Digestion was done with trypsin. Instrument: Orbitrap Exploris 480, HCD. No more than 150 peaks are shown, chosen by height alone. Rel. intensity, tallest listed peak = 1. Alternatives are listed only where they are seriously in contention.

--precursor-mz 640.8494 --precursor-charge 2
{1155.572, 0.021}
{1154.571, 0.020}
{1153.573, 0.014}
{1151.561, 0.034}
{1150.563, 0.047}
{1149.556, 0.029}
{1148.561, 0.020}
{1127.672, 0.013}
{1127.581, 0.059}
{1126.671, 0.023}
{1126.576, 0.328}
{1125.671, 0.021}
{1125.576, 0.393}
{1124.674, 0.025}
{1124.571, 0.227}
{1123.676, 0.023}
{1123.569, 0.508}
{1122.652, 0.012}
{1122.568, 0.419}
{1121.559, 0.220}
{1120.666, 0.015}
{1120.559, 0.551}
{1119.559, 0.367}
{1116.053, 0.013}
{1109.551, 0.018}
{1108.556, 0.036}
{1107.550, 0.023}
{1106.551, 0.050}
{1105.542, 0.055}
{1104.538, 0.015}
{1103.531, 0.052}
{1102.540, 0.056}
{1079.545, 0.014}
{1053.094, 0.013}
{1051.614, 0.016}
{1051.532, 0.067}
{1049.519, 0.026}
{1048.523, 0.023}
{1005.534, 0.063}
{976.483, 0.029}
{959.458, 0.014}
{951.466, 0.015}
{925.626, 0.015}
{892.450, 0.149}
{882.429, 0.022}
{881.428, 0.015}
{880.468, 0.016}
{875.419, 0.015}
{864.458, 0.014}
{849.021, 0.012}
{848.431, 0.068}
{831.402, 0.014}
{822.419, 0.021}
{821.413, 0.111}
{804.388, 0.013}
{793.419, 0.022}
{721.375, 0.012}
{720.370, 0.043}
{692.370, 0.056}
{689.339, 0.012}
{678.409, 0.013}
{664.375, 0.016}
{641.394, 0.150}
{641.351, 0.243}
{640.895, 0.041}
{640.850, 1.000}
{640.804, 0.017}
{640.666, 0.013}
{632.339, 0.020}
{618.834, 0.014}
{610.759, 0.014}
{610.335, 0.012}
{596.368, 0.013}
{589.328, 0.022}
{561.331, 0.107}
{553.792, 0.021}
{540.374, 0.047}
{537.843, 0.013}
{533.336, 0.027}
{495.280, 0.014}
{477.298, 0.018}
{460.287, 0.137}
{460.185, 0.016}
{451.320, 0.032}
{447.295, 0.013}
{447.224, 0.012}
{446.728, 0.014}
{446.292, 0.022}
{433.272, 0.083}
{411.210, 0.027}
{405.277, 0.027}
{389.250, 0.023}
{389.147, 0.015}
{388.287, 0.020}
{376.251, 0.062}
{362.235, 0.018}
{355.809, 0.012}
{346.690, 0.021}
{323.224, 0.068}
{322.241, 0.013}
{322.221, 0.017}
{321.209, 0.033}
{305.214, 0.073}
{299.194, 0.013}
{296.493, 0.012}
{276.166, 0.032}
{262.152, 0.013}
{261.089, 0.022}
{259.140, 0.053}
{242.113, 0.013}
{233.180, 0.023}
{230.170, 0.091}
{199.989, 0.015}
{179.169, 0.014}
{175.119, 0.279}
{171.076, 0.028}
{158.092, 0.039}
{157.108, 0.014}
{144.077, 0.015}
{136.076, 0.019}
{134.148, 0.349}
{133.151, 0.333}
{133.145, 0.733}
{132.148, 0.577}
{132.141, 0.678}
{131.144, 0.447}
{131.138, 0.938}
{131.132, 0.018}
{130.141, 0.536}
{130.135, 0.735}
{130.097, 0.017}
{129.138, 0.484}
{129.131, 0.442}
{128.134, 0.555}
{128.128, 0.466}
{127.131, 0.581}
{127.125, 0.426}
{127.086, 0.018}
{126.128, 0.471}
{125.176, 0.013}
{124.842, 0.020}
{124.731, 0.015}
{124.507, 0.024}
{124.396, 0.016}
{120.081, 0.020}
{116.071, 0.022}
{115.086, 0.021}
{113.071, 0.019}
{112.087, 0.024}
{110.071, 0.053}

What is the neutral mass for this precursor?
The expression (m/z − 1.00728) × 2 evaluates to 1279.684 Da.

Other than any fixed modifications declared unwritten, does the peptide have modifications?
Yes. What should be reported: a TMTpro tag on the N-terminus.

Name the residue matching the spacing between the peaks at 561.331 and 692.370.
Gap of 131.039 observed, consistent with residue mass 131.040 for methionine (M).

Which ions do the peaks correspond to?
y1 = 175.119 | y2 = 276.166 | y3 = 389.250 | y4 = 460.287 | y5 = 589.328 | y6 = 720.370 | y7 = 848.431 | b1 = 433.272 | b2 = 561.331 | b3 = 692.370 | b4 = 821.413 | b5 = 892.450 | b6 = 1005.534 | y1-H2O = 157.108 | y1-NH3 = 158.092 | y2-NH3 = 259.140 | y7-NH3 = 831.402 | b4-NH3 = 804.388 | b5-NH3 = 875.419 | a1 = 405.277 | a2 = 533.336 | a3 = 664.375 | a4 = 793.419 | a5 = 864.458 | prec-NH3 2+ = 632.339 | prec 2+ = 640.850 | int QME = 389.147 | int QMEA = 460.185 | R-NH3 immonium = 112.087 | tag ion = 305.214 | tag reporter = 126.128 | tag reporter = 127.125 | tag reporter = 127.131 | tag reporter = 128.128 | tag reporter = 128.134 | tag reporter = 129.131 | tag reporter = 129.138 | tag reporter = 130.135 | tag reporter = 130.141 | tag reporter = 131.132 | tag reporter = 131.138 | tag reporter = 131.144 | tag reporter = 132.141 | tag reporter = 132.148 | tag reporter = 133.145 | tag reporter = 133.151 | tag reporter = 134.148 | prec 2+ 13C = 641.351 | y6 13C = 721.375 | b4 13C = 822.419

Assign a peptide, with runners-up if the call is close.
(tmtpro)-QQMEALTR
Probability: 0.99

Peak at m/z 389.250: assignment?
m/z 389.250 = y3; the last 3 residues (LTR), charge 1+.

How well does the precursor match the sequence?
The calculated m/z is 640.8512, so the error is -2.9 ppm.

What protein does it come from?
C-type lectin domain family 11 member A (CLEC11A, Q9Y240), residues 218 to 225.